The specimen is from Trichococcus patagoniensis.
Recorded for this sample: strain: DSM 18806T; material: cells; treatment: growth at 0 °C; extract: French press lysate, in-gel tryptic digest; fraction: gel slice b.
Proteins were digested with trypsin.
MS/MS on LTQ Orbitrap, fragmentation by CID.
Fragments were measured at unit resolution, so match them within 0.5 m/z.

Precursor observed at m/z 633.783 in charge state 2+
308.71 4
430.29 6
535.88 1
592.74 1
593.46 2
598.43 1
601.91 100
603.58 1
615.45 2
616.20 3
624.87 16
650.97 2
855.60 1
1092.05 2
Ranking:
1. [Gln->pyro-Glu]-QYNM[Oxidation]DADRVR (prob. 0.90)
Formula: C51H79N17O19S; Monoisotopic mass: 1265.5459 Da; Intensity explained: 22%; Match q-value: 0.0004; Protein match: Trigger factor (tig, A0A2T5ILQ5); Species: Trichococcus patagoniensis; Residues whose order the peaks leave open: Q1-D5, A6-D7, R8-R10
Peak assignments: 430.29 (y3), 616.20 (y5), 308.71 (y5^2), 650.97 (b5), 624.87 (prec-18^2)